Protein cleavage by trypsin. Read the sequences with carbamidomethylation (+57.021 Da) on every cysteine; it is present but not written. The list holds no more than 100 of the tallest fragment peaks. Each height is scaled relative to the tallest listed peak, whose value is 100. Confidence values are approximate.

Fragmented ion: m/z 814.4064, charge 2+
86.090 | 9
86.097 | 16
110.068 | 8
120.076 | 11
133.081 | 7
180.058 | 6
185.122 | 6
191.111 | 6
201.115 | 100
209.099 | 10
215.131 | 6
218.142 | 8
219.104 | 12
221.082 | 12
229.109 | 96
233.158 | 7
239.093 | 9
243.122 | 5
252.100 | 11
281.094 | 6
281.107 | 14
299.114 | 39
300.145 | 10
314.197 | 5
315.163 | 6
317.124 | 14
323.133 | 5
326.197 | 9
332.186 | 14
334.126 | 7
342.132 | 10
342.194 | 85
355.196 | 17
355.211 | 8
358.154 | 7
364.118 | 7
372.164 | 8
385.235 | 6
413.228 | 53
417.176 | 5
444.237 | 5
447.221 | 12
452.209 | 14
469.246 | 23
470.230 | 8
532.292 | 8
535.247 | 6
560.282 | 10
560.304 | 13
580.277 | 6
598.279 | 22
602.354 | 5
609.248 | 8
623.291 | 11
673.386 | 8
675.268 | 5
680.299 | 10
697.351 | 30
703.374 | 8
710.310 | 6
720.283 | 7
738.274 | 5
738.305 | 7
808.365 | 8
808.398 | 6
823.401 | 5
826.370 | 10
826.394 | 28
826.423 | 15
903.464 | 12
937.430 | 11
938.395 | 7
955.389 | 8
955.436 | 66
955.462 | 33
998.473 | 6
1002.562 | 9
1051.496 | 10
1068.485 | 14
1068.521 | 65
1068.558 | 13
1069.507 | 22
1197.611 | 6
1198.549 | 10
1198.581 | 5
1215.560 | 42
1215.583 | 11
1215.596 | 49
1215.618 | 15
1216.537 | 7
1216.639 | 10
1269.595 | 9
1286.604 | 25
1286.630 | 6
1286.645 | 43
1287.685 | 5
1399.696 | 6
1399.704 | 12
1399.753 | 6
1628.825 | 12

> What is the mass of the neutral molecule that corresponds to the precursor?
Evaluating 2 × (m/z − 1.00728) gives 1626.798 Da.

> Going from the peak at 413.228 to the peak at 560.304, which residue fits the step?
Gap 147.076: phenylalanine (F), residue mass 147.068.

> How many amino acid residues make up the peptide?
A total of 14 residues.

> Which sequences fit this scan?
DILAFLEEVENHAK
Probability: 0.99

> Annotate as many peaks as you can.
{"immonium L/I": 86.097, "immonium H": 110.068, "b3": 342.194, "y3": 355.211, "b4": 413.228, "y4": 469.246, "b5": 560.304, "y5-H2O": 580.277, "y5": 598.279, "b6": 673.386, "y6": 697.351, "y7-H2O": 808.398, "y7": 826.394, "y8-H2O": 937.430, "y8-NH3": 938.395, "y8": 955.436, "y9-NH3": 1051.496, "y9": 1068.521, "y10-NH3": 1198.581, "y10": 1215.596, "y11-NH3": 1269.595, "y11": 1286.645, "y12": 1399.704}

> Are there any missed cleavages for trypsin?
Zero missed sites.